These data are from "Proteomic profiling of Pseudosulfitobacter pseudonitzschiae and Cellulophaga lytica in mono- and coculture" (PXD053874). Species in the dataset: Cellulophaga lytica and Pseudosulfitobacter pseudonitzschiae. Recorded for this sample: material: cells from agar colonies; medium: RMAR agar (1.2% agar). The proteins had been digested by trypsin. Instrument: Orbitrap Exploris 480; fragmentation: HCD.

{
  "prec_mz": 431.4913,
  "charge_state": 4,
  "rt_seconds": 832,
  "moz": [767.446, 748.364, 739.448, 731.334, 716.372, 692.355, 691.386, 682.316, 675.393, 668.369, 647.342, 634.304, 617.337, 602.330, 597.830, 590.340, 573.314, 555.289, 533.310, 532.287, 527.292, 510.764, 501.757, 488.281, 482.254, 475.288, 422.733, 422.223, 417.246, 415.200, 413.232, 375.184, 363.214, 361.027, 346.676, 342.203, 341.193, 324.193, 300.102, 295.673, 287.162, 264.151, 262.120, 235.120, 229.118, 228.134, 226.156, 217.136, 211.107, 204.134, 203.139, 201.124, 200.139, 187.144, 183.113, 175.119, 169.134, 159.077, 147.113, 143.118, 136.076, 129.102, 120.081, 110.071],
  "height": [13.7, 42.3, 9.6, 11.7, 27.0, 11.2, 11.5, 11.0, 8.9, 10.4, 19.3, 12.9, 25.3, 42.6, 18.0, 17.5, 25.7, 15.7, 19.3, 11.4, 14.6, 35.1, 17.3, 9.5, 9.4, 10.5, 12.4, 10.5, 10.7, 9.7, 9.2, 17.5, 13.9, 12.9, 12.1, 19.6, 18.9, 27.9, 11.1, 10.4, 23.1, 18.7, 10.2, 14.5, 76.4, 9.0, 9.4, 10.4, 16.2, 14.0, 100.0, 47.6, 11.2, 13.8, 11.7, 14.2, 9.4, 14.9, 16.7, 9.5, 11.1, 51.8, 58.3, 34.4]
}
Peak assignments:
ion	m/z
imm H	110.071
y1-H2O	129.102
y1	147.113
y2	204.134
b2	226.156
b5-NH3++	287.162
b5++	295.673
y3	341.193
y6++	346.676
b3	363.214
y7++	375.184
b8-NH3++	422.733
y9++	482.254
y10-H2O++	501.757
y10++	510.764
y15+++	532.287
y5	555.289
b5-NH3	573.314
b5	590.340
y6	692.355
Suggested sequence: KPHLNIGTIGHVDHGK (confidence 0.99)
Modifications: none
Molecular formula: C76H123N25O21
Intensity explained: 30%
Bond coverage: 12 of 15
Protein's organism: Cellulophaga lytica
Observed mass: 1721.936 Da
Peptide ends: one end was not made by the enzyme
Residues the ladder does not order: L4-N5, T8-I9, V12-D13